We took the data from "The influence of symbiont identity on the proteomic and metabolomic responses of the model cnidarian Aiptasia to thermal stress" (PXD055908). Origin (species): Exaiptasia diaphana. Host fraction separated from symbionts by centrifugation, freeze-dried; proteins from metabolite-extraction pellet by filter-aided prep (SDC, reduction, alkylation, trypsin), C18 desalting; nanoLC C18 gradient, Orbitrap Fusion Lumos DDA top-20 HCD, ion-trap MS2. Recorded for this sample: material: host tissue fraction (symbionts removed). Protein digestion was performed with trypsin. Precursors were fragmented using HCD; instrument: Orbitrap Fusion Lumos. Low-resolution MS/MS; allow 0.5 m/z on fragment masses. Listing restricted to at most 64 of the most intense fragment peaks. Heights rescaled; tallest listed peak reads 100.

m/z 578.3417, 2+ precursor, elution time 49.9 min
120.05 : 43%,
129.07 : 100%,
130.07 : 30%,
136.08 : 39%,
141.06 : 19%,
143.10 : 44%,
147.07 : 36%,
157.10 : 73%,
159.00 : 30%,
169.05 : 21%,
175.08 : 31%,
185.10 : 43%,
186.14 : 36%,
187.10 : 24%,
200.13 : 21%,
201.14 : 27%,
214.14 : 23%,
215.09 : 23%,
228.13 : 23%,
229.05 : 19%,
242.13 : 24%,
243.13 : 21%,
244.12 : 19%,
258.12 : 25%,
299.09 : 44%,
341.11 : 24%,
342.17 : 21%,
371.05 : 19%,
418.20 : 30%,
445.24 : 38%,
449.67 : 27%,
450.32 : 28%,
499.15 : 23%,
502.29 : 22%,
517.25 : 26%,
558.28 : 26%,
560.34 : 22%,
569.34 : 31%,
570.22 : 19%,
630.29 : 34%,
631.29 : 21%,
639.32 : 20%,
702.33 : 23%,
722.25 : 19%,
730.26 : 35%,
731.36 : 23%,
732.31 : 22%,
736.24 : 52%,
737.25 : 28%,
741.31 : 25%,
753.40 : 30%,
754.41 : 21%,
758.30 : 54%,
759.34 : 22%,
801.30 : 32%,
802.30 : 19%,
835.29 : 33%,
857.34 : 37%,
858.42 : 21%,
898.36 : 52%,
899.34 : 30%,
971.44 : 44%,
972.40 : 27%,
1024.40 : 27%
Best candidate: ALNVQLVAAEK
Match probability: 99%
Modified residues: none | Calculated mass: 1154.6659 Da | Error: +2.5 ppm | Share of listed intensity explained: 34% | Bond coverage: 7 of 10 | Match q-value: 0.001
Peaks accounted for: y(1)-H2O+ (129.07) | y(1)+ (147.07) | a(2)+ (157.10) | b(2)+ (185.10) | b(3)+ (299.09) | y(4)+ (418.20) | y(5)+ (517.25) | precursor-H2O++ (569.34) | y(6)+ (630.29) | b(6)+ (639.32) | y(7)-NH3+ (741.31) | y(7)+ (758.30) | y(7)+ isotope (759.34) | y(8)+ (857.34) | y(8)+ isotope (858.42) | y(9)+ (971.44) | y(9)+ isotope (972.40)